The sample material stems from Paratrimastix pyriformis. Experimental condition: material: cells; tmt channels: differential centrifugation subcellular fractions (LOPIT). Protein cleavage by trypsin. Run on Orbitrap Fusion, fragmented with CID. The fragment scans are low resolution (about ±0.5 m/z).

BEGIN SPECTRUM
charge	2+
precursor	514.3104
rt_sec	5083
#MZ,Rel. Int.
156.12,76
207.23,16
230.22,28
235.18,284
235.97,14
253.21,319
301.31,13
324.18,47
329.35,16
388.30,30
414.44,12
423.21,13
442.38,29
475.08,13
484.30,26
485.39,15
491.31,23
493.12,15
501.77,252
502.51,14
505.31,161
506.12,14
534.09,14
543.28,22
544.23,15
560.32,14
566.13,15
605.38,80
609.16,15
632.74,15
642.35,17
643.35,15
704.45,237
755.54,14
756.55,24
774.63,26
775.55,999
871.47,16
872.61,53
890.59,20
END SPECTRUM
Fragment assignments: 775.55 = b(5); 253.21 = y(2); 235.18 = y(2)-H2O; 704.45 = b(4); 505.31 = p-H2O 2+; 605.38 = b(3); 156.12 = y(1); 872.61 = b(6); 324.18 = y(3); 442.38 = b(2)
Peptide call: [TMT6plex]-VLYVAPH
Conf.: 0.99
Chemical formula: C47[13C]4H79N10[15N]O11
Explained intensity: 75%
Backbone bonds with an ion: 5 of 6
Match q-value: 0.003
From protein: Polyadenylate-binding protein (PAPYR_3454, A0ABQ8UML7)
Species: Paratrimastix pyriformis
Cleavage: one end was not made by the enzyme
Order not shown by the fragments: V1-L2